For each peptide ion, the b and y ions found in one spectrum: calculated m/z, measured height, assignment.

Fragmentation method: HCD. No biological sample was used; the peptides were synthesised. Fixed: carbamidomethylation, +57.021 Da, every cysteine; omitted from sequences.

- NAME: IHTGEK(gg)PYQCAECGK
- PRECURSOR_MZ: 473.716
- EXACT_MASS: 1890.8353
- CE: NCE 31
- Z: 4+
#m/z,intensità,assegnazione
493.208,1.00,y(4)
564.245,0.96,y(5)
724.275,0.95,y(6)
364.165,0.80,y(3)
251.150,0.77,b(2)
147.113,0.55,y(1)
390.704,0.52,b(6)^2
538.262,0.49,b(5)
520.762,0.44,b(8)^2
556.729,0.43,y(9)^2
204.134,0.39,y(2)
780.400,0.34,b(6)
352.198,0.24,b(3)
852.334,0.21,y(7)
439.230,0.20,b(7)^2
584.791,0.20,b(9)^2
664.806,0.15,b(10)^2
282.626,0.11,y(5)^2
362.641,0.10,y(6)^2
//

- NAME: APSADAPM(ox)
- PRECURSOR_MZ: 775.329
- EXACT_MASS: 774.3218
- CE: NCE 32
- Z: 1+
#m/z,intensità,assegnazione
263.106,1.00,y(2)
513.230,0.28,b(6)
442.193,0.20,b(5)
334.143,0.13,y(3)
166.053,0.08,y(1)
256.129,0.07,b(3)
169.097,0.05,b(2)
//

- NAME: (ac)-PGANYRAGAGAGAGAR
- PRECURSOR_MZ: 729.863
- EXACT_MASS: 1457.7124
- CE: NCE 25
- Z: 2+
#m/z,intensità,assegnazione
758.390,1.00,y(10)
687.353,0.95,y(9)
175.119,0.93,y(1)
197.092,0.86,b(2)
268.129,0.76,b(3)
701.337,0.45,b(6)
1284.608,0.42,b(15)
382.172,0.38,b(4)
559.295,0.37,y(7)
545.235,0.31,b(5)
539.281,0.29,y(12)^2
1028.491,0.29,b(11)
543.260,0.21,b(12)^2
303.178,0.18,y(3)
630.332,0.17,y(8)
1191.598,0.15,y(13)
431.236,0.13,y(5)
900.432,0.13,b(9)
//

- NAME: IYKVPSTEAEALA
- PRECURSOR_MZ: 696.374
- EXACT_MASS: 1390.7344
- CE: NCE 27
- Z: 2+
#m/z,intensità,assegnazione
1189.610,1.00,b(11)
559.790,0.90,b(10)^2
595.309,0.89,b(11)^2
504.318,0.58,b(4)
203.139,0.53,y(2)
495.269,0.28,b(9)^2
277.155,0.23,b(2)
1118.573,0.22,b(10)
888.431,0.19,y(9)
405.250,0.16,b(3)
651.851,0.13,b(12)^2
918.493,0.13,b(8)
989.530,0.12,b(9)
1115.594,0.11,y(11)
459.750,0.09,b(8)^2
987.499,0.07,y(10)
274.176,0.06,y(3)
403.219,0.04,y(4)
601.371,0.04,b(5)
789.451,0.04,b(7)
1278.658,0.04,y(12)
688.403,0.03,b(6)
474.256,0.02,y(5)
639.832,0.01,y(12)^2
//

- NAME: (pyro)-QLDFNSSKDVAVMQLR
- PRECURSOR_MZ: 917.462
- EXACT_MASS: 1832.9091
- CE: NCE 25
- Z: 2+
#m/z,intensità,assegnazione
747.890,1.00,y(13)^2
931.503,0.93,y(8)
717.408,0.81,y(6)
816.476,0.73,y(7)
547.302,0.66,y(4)
175.119,0.39,y(1)
1146.630,0.38,y(10)
674.356,0.36,y(12)^2
646.370,0.35,y(5)
1059.598,0.35,y(9)
1233.662,0.33,y(11)
1117.516,0.31,b(10)
1018.448,0.27,b(9)
416.262,0.24,y(3)
805.404,0.24,y(14)^2
688.294,0.23,b(6)
487.219,0.22,b(4)
644.314,0.20,b(12)^2
617.335,0.17,y(11)^2
601.262,0.16,b(5)
1287.622,0.14,b(12)
340.150,0.13,b(3)
288.203,0.12,y(2)
1347.705,0.10,y(12)
1188.553,0.08,b(11)
//

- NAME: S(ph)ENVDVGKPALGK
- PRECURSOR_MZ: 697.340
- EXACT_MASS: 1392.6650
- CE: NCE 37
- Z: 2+
#m/z,intensità,assegnazione
485.308,1.00,y(5)
670.425,0.36,y(7)
884.520,0.36,y(9)
204.134,0.24,y(2)
769.493,0.20,y(8)
317.218,0.17,y(3)
983.588,0.11,y(10)
411.091,0.10,b(3)
613.403,0.07,y(6)
147.113,0.06,y(1)
388.255,0.06,y(4)
297.048,0.05,b(2)
442.764,0.03,y(9)^2
492.298,0.03,y(10)^2
385.250,0.02,y(8)^2
549.319,0.02,y(11)^2
1097.631,0.02,y(11)
//

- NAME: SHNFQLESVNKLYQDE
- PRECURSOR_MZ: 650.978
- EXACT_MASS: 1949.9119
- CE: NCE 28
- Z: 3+
#m/z,intensità,assegnazione
263.087,1.00,y(2)
148.060,0.79,y(1)
614.268,0.72,b(5)
909.431,0.52,y(7)
727.352,0.49,b(6)
699.362,0.47,b(12)^2
780.894,0.36,b(13)^2
225.098,0.32,b(2)
856.395,0.32,b(7)
1095.532,0.30,y(9)
844.923,0.23,b(14)^2
391.146,0.21,y(3)
307.638,0.19,b(5)^2
902.437,0.19,b(15)^2
943.427,0.19,b(8)
486.210,0.18,b(4)
364.180,0.14,b(6)^2
339.141,0.13,b(3)
795.388,0.13,y(6)
472.217,0.12,b(8)^2
554.209,0.12,y(4)
642.820,0.12,b(11)^2
428.701,0.11,b(7)^2
1156.538,0.10,b(10)
1008.500,0.09,y(8)
1042.495,0.09,b(9)
667.293,0.07,y(5)
1224.574,0.07,y(10)
504.753,0.05,y(8)^2
//

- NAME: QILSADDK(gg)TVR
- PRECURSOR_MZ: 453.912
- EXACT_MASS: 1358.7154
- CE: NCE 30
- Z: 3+
#m/z,intensità,assegnazione
375.235,1.00,y(3)
503.252,0.43,y(8)^2
847.427,0.43,y(6)
175.119,0.34,y(1)
274.187,0.29,y(2)
732.400,0.28,y(5)
459.736,0.26,y(7)^2
617.373,0.23,y(4)
918.464,0.23,y(7)
1005.496,0.20,y(8)
366.704,0.15,y(5)^2
559.794,0.15,y(9)^2
424.217,0.13,y(6)^2
242.150,0.10,b(2)
309.190,0.10,y(4)^2
355.234,0.03,b(3)
513.303,0.02,b(5)
543.775,0.02,b(9)^2
//

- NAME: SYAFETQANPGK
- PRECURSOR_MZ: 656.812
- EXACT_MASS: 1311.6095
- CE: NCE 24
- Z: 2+
#m/z,intensità,assegnazione
301.187,1.00,y(3)
251.103,0.91,b(2)
322.140,0.90,b(3)
1062.521,0.53,y(10)
715.373,0.51,y(7)
844.416,0.51,y(8)
991.484,0.50,y(9)
415.230,0.26,y(4)
486.267,0.23,y(5)
531.764,0.18,y(10)^2
614.326,0.18,y(6)
469.208,0.15,b(4)
598.251,0.11,b(5)
1012.437,0.11,b(9)
496.246,0.10,y(9)^2
204.134,0.07,y(2)
898.394,0.06,b(8)
147.113,0.05,y(1)
613.296,0.05,y(11)^2
827.357,0.05,b(7)
699.298,0.04,b(6)
422.712,0.02,y(8)^2
//

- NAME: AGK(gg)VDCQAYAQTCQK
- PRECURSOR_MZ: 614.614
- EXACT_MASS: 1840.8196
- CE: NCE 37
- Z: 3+
#m/z,intensità,assegnazione
735.345,1.00,y(6)
536.250,0.76,y(4)
898.409,0.71,y(7)
435.202,0.68,y(3)
371.204,0.60,b(3)
585.299,0.41,b(5)
664.308,0.40,y(5)
470.272,0.31,b(4)
745.330,0.28,b(6)
969.446,0.24,y(8)
129.066,0.23,b(2)
147.113,0.21,y(1)
275.171,0.20,y(2)
944.425,0.16,b(8)
629.271,0.13,y(10)^2
//

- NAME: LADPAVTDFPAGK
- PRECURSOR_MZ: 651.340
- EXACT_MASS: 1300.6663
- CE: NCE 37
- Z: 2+
#m/z,intensità,assegnazione
372.224,1.00,y(4)
735.367,0.43,y(7)
519.293,0.41,y(5)
834.436,0.29,y(8)
185.128,0.26,b(2)
905.473,0.19,y(9)
204.134,0.18,y(2)
300.155,0.18,b(3)
1002.525,0.18,y(10)
634.320,0.13,y(6)
501.766,0.11,y(10)^2
275.171,0.09,y(3)
147.113,0.03,y(1)
468.245,0.03,b(5)
1117.552,0.03,y(11)
397.208,0.02,b(4)
567.314,0.01,b(6)
1188.589,0.01,y(12)
//